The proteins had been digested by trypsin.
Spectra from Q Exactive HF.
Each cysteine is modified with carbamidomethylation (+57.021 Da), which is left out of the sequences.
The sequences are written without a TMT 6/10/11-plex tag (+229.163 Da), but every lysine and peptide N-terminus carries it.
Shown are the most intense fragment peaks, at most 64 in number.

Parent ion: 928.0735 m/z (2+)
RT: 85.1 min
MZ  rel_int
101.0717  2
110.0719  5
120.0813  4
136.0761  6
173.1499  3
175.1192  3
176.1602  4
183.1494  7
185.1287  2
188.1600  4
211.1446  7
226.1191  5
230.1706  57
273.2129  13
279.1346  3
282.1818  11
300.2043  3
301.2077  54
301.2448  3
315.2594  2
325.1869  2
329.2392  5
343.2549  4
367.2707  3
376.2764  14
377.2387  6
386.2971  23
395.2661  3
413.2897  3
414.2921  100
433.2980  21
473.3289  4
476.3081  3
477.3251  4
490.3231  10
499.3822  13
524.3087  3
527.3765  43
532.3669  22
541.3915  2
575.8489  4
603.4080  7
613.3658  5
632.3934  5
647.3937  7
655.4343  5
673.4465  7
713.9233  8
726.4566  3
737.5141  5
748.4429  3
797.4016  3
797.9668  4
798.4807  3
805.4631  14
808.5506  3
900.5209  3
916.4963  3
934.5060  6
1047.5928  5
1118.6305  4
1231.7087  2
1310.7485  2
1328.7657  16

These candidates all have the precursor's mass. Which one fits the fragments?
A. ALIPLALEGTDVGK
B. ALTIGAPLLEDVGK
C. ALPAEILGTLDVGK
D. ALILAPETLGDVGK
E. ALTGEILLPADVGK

Candidate A. Tally of matched b and y ions: 16 for A, 6 for B, 6 for C, 10 for D and 6 for E.

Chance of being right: 99%
Explained peaks: 414.29 b2; 230.17 cleaved tag; 301.21 b1; 527.38 b3; 386.30 a2; 532.37 y3; 433.30 y2; 1328.77 y11; 376.28 y1; 805.46 y6; 273.21 a1; 499.38 a3; 282.18 int. PLA; 211.14 int. IP; 183.15 int. IP-CO; 647.39 y4; 934.51 y7; 1047.59 y8; 737.51 b5; 1118.63 y9; 395.27 int. IPLA; 808.55 b6; 748.44 y5; 524.31 int. PLALE; 916.50 y7-H2O; 1310.75 y11-H2O; 185.13 int. LA; 1231.71 y10